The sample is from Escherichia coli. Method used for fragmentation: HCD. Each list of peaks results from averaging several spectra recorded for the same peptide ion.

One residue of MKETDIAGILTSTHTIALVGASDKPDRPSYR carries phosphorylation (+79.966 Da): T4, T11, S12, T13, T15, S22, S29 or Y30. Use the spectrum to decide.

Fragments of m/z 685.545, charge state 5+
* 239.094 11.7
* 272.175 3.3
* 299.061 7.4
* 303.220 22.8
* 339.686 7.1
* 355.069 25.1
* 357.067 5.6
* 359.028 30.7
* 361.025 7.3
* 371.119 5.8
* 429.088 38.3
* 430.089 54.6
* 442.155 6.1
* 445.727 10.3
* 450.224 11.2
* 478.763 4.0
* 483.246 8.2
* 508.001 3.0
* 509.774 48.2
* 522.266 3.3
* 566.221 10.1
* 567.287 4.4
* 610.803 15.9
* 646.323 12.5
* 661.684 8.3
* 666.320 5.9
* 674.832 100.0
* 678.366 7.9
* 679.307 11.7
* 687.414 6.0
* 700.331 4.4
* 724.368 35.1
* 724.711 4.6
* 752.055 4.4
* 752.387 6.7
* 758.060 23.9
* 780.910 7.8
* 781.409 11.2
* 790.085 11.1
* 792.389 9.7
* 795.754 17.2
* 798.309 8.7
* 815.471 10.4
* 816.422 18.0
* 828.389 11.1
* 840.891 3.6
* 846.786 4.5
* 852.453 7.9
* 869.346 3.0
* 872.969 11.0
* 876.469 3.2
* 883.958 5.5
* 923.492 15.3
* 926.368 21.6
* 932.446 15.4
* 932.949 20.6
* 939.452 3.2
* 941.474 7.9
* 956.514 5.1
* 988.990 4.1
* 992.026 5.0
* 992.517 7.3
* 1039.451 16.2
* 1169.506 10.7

Supporting ion data: y21^3 at 758.060, y22^3 at 795.754 and b8 at 926.368. Fit: T4, not T11. Take y21^3 at 758.060, y22^3 at 795.754 and b8 at 926.368: this evidence fits T4 and not S12. T4, not T13, is consistent with y21^3 at 758.060, y22^3 at 795.754 and b8 at 926.368. MKET[Phospho]DIAGILTSTHTIALVGASDKPDRPSYR, with T4 as the site.

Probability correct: 99%
Interpreted peaks: 339.686 y5^2; 445.727 y7^2; 450.224 y12^3; 483.246 y13^3; 509.774 y8^2; 522.266 y4; 567.287 y9^2; 610.803 y10^2; 646.323 y11^2; 661.684 y18^3; 666.320 y12-17^2; 674.832 y12^2; 678.366 y5; 700.331 b6-98; 724.368 y13^2; 758.060 y21^3; 780.910 y14^2; 781.409 y14^2+i; 795.754 y22^3; 798.309 b6; 816.422 y15^2; 828.389 b8-98; 852.453 y24^3; 869.346 b7; 872.969 y16^2; 923.492 y17^2; 926.368 b8; 932.446 b17^2; 932.949 b17^2+i; 941.474 b9-98; 988.990 b18^2; 992.026 y18^2; 992.517 y18^2+i; 1039.451 b9